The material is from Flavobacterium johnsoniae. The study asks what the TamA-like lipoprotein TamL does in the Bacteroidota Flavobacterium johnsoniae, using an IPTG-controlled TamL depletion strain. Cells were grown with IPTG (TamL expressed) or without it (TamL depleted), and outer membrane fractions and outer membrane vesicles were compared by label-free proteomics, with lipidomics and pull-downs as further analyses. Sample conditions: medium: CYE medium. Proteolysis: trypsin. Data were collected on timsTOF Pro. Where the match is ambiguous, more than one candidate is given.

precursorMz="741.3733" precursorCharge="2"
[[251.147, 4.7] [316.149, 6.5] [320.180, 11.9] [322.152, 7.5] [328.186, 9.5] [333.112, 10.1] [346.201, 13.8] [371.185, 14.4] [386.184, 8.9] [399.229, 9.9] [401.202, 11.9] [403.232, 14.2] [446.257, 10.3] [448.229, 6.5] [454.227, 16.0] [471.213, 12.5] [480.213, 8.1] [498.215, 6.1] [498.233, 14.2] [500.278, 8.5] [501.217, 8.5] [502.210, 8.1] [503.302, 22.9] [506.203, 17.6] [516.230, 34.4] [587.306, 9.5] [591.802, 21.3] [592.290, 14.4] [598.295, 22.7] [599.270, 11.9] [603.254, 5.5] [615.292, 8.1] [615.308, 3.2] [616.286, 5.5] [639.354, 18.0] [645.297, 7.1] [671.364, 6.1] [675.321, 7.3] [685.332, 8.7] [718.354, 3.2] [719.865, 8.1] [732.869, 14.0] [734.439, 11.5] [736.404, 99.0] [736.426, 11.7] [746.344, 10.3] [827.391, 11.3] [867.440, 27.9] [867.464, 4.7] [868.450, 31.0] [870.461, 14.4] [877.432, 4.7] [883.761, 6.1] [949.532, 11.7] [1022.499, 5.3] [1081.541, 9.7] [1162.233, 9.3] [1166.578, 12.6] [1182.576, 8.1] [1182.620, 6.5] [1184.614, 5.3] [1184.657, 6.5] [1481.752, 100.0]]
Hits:
- DALTN[Deamidated]VMPHVEVR (confidence 99%)
Elemental formula: C63H104N18O21S | Matched intensity: 38% | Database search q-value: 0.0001 | From protein: Small ribosomal subunit protein uS7 (rpsG, A5FMY4) | Protein positions: 66-78 | Taxon: Flavobacterium johnsoniae | Neutral mass: 1480.732 Da | Stretches of unproven order: D1-L3, H9-V10, E11-R13
Peak annotations: 403.232 y(3), 639.354 y(5), 736.404 y(6), 867.440 y(7), 1081.541 y(9), 1182.576 y(10), 591.802 y(10)^2+, 401.202 b(4), 516.230 b(5), 615.292 b(6), 746.344 b(7), 498.215 b(5)-H2O, 732.869 parent-NH3^2+, 316.149 int TN[Deamidated]V, 328.186 int VEV, 868.450 y(7) isotope